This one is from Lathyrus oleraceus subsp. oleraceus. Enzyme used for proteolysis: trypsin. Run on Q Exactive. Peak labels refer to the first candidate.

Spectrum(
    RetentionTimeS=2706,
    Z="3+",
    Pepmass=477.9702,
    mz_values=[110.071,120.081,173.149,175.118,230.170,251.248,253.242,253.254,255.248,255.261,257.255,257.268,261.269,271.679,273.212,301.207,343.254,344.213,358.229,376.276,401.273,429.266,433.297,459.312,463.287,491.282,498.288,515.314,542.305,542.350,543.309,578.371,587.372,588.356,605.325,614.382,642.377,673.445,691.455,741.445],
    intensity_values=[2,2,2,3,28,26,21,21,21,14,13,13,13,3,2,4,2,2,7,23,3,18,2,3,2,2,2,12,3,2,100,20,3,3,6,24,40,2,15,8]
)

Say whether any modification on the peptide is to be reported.
Yes, the peptide has a TMT 6/10/11-plex tag on the N-terminus and a TMT 6/10/11-plex tag on K10.

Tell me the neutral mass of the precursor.
With 1.00728 as the proton mass, (m/z − 1.00728) × 3 = 1430.889 Da.

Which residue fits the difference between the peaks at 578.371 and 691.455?
The residue mass of leucine or isoleucine (L/I) is 113.084, which matches the gap of 113.084.

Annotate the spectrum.
ion	m/z
y1 +K(tmt)	376.276
y3 +TT	578.371
y4 +L	691.455
b1 +(tmt)-A	301.207
b2 +G	358.229
b3 +A	429.266
b4 +N	543.309
b5 +V	642.377
b6 +V	741.445
y2-H2O	459.312
y4-H2O	673.445
a1	273.212
a3	401.273
a4	515.314
a5	614.382
tag ion	230.170

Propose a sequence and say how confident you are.
(tmt)-AGANVVLTTK(tmt)
Confidence: 0.99